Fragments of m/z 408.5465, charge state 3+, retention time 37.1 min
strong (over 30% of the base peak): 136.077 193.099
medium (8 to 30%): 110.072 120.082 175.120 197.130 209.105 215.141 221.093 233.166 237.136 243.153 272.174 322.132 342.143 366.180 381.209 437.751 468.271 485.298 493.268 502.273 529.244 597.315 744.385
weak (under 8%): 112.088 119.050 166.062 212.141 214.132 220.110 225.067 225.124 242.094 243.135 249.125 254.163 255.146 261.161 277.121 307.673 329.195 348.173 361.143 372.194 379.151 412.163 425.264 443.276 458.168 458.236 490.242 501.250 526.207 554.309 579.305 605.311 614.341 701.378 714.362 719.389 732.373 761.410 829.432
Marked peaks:
| m/z | ion |
|---|---|
| 175.120 | y1 +R |
| 272.174 | y2 +P |
| 485.298 | y4 +GR |
| 243.153 | y4++ |
| 614.341 | y5 +E |
| 307.673 | y5++ |
| 761.410 | y6 +F |
| 381.209 | y6++ |
| 437.751 | y7++ +L |
| 502.273 | y8++ +E |
| 221.093 | b2 +GY |
| 254.163 | y2-H2O |
| 255.146 | y2-NH3 |
| 468.271 | y4-NH3 |
| 597.315 | y5-NH3 |
| 744.385 | y6-NH3 |
| 493.268 | y8-H2O++ |
| 193.099 | a2 |
| 214.132 | int(GR) |
| 215.141 | int(EL-CO) |
| 225.124 | int(EL-H2O) |
| 233.166 | int(LF-CO) |
| 243.135 | int(EL) |
| 249.125 | int(FE-CO) |
| 261.161 | int(LF) |
| 277.121 | int(FE) |
| 490.242 | int(FEGR) |
| 112.088 | imm. R-NH3 |
| 120.082 | imm. F |
| 136.077 | imm. Y |
Suggested sequence: GYELFEGRPR (0.99)
Modified residues: none | Elemental formula: C55H82N16O16 | Error: +6.7 ppm | Intensity explained: 71% | Cleavages seen: 7 of 9 | Order not shown by the fragments: G1-Y2, G7-R8

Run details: Species sampled: Homo sapiens. Fragmentation used: HCD.